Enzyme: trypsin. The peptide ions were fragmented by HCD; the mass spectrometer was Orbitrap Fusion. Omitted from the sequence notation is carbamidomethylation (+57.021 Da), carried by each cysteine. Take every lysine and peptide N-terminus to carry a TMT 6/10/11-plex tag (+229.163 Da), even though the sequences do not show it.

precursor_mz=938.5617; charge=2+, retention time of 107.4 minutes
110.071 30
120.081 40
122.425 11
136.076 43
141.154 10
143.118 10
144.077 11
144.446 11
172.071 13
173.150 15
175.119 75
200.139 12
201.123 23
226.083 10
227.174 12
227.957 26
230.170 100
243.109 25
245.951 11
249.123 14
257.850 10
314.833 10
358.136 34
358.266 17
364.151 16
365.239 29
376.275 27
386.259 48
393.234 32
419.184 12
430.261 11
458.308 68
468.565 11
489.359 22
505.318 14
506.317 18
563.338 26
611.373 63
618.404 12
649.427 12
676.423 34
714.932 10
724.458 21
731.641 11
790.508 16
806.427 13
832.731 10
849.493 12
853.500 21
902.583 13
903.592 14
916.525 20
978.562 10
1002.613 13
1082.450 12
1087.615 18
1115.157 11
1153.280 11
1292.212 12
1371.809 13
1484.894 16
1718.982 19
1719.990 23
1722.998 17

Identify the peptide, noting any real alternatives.
YLGLLLATASADGIIR (near certain, 99%)

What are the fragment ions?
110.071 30 ?
120.081 40 ?
122.425 11 ?
136.076 43 Y immonium
141.154 10 ?
143.118 10 ?
144.077 11 ?
144.446 11 ?
172.071 13 ?
173.150 15 ?
175.119 75 y1
200.139 12 ?
201.123 23 ?
226.083 10 ?
227.174 12 ?
227.957 26 ?
230.170 100 tag ion
243.109 25 ?
245.951 11 ?
249.123 14 ?
257.850 10 ?
314.833 10 ?
358.136 34 ?
358.266 17 ?
364.151 16 ?
365.239 29 a1
376.275 27 ?
386.259 48 ?
393.234 32 b1
419.184 12 ?
430.261 11 ?
458.308 68 y4
468.565 11 ?
489.359 22 ?
505.318 14 ?
506.317 18 b2
563.338 26 b3
611.373 63 ?
618.404 12 ?
649.427 12 ?
676.423 34 b4
714.932 10 ?
724.458 21 ?
731.641 11 ?
790.508 16 ?
806.427 13 ?
832.731 10 ?
849.493 12 ?
853.500 21 ?
902.583 13 b6
903.592 14 b6 iso1
916.525 20 ?
978.562 10 ?
1002.613 13 ?
1082.450 12 ?
1087.615 18 y11
1115.157 11 ?
1153.280 11 ?
1292.212 12 ?
1371.809 13 ?
1484.894 16 ?
1718.982 19 ?
1719.990 23 ?
1722.998 17 ?

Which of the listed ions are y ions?
y1, y4 and y11.

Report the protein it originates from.
Nucleoporin seh1 (Nup44A, Q7K2X8), residues 126 to 141.